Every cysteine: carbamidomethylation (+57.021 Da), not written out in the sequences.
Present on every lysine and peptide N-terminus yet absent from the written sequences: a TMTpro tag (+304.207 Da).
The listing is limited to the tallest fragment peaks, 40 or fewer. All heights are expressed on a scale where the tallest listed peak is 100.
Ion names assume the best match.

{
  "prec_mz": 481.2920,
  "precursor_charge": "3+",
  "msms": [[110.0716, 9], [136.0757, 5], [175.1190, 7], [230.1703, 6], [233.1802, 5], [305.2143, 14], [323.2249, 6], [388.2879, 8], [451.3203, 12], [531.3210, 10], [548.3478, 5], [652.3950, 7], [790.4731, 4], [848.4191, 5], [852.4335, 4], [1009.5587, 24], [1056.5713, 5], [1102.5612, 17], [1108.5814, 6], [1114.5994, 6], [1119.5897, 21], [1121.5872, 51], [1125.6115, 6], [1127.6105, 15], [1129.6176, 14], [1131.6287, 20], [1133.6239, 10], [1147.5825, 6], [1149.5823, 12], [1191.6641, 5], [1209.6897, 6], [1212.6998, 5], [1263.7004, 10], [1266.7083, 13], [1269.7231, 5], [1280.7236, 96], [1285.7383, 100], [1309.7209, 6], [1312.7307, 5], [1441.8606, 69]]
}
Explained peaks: 451.32 is y1+ | 652.40 is y3+ | 548.35 is b2+ | 790.47 is b4+ | 531.32 is b2-NH3+ | 1441.86 is p+ | 305.21 is intact tag
Call: SRLESNK
ID confidence: highly likely, 90%
Chemical formula: C49[13C]14H110N14[15N]4O19; Monoisotopic mass: 1440.8546 Da; Precursor error: -0.3 ppm; Bonds covered: 3 of 6; Organism: Python bivittatus; Measured neutral mass: 1440.854 Da

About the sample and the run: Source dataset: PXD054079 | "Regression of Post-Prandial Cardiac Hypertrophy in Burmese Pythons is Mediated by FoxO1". Sample: Python bivittatus. Experimental condition: material: heart ventricle tissue; mixed: pooled feeding timepoints (TMT multiplex). Proteolysis was carried out with trypsin. Measured on Q Exactive HF-X. The software merged each recognised isotope cluster into one peak at charge 1.